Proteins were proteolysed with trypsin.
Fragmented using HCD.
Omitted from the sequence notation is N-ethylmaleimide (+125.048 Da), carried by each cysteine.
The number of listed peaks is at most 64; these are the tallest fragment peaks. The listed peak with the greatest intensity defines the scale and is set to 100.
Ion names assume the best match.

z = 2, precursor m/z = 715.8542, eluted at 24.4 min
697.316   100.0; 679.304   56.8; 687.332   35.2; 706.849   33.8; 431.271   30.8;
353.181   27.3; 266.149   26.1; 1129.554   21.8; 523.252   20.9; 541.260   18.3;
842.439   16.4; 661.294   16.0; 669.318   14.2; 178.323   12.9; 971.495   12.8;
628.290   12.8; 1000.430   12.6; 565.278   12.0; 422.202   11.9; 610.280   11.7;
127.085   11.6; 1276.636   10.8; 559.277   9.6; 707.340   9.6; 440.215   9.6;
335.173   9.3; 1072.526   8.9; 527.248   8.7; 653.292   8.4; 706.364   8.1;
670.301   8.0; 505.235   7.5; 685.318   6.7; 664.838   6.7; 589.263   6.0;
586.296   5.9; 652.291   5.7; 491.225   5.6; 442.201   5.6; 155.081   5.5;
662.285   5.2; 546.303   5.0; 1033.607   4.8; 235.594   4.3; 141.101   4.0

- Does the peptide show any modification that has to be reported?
  No, nothing to report.

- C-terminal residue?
  Lysine (K).

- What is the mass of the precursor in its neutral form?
  Subtract 1.00728 from the m/z and multiply the result by 2: 1429.694 Da.

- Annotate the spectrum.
  y3 +QRK 431.271
y4 +D 546.303
y7 +QPA 842.439
y8 +E 971.495
y9 +T 1072.526
y10 +G 1129.554
y10^2 565.278
y11 +F 1276.636
y12^2 +P 687.332
b2 +GP 155.081
b6 589.263
b10 1000.430
b5-18 442.201
a2 127.085
prec-18^2 706.849
prec-17^2 707.340

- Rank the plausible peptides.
  GPFGTEQPADQRK
Estimated probability: 99%

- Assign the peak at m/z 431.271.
  You are looking at y3 at m/z 431.271, which corresponds to the last 3 residues (QRK), charge 1+.

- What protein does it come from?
  Nuclear pore complex protein (AAT19DRAFT_9189, A0A2T0AJB9, Rhodotorula toruloides), residues 797 to 809.

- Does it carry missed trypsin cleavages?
  The peptide has 1, after R12.

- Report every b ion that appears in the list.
  b2, b6 and b10.